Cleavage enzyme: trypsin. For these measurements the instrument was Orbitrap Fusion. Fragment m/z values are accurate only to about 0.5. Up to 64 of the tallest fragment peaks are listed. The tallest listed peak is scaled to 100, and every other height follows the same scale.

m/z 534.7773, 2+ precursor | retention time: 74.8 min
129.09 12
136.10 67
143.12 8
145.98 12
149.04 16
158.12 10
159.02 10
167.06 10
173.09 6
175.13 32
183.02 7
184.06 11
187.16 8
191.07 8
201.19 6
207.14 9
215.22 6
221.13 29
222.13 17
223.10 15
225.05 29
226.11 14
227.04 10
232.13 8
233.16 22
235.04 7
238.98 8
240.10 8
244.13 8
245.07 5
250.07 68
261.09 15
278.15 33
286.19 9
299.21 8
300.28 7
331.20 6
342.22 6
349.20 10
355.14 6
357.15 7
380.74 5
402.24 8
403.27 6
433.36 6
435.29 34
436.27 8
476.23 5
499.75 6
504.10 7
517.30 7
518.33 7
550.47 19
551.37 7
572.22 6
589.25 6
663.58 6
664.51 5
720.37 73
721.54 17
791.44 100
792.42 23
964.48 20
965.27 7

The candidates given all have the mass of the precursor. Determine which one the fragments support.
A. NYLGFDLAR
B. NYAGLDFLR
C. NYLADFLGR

B, peptide NYAGLDFLR. b and y ions that find a matching peak: 3 for A, 8 for B and 4 for C.

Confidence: firm
Ion assignments: y1 (175.13); y3 (435.29); y6 (720.37); y7 (791.44); b2 (278.15); b3 (349.20); y1-NH3 (158.12); b2-NH3 (261.09); b3-H2O (331.20); a2 (250.07); immonium Y (136.10); y3 M+1 (436.27); y6 M+1 (721.54); y7 M+1 (792.42)